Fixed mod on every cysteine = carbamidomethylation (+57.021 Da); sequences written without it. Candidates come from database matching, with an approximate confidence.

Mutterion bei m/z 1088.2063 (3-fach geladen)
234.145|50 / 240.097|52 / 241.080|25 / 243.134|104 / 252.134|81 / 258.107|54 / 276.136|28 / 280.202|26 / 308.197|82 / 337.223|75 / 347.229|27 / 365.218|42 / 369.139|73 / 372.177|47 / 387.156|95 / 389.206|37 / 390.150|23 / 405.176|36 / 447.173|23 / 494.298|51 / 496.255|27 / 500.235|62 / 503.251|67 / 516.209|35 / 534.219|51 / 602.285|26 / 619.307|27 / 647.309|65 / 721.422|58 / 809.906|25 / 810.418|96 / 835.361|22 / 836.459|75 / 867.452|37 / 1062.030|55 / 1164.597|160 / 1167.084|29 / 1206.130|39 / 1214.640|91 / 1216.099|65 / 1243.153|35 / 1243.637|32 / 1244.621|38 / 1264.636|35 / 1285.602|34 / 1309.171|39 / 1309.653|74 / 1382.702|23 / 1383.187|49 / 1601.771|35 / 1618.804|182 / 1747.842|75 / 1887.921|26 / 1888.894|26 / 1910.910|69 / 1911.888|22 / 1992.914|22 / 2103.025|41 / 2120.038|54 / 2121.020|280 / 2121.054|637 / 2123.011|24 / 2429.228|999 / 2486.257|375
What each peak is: 234.145 y2 +SK; 347.229 y3 +I; 494.298 y4 +F; 721.422 y6 +NI; 836.459 y7 +D; 1164.597 y10 +GRN[+0.9840]; 1618.804 y14; 809.906 y14++; 1747.842 y15 +E; 1910.910 y16 +Y; 2121.054 y18 +PL; 243.134 b2 +IE; 372.177 b3 +E; 500.235 b4 +Q; 647.309 b5 +F; 835.361 b7 +MG; 1601.771 y14-NH3; 2103.025 y18-H2O; 619.307 a5; 252.134 int(GPP); 308.197 int(PPI); 365.218 int(GPPI); 405.176 int(EQF); 503.251 int(PLYE); 534.219 int(EEQF)
Likeliest peptide: IEEQFMGPPIPLYEPLEDGRN[+0.9840]DNIFISK (0.95)
PTMs: deamidation on N21; Formula: C148H224N34O47S; Calculated mass: 3261.5904 Da; Precursor error: +2.0 ppm; Explained intensity: 40%; Bond coverage: 15 of 27; Source protein: Rab GDP dissociation inhibitor (SMACR_01701, A0A8S9A132); Organism: Sordaria macrospora; Precursor neutral mass: 3261.597 Da; Stretches of unproven order: I1-E2, M6-G7, P8-I10, P11-L12, P15-D18, G19-N21, N23-I24, S27-K28

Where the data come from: The sample under study is from Sordaria macrospora. The sample: strain: R19027 (wild type); genotype: wild type; genome: PRJNA391581; material: mycelium; time: 7 days; medium: BMM liquid medium; method: trypsin digestion, pH 8. The digestion used trypsin.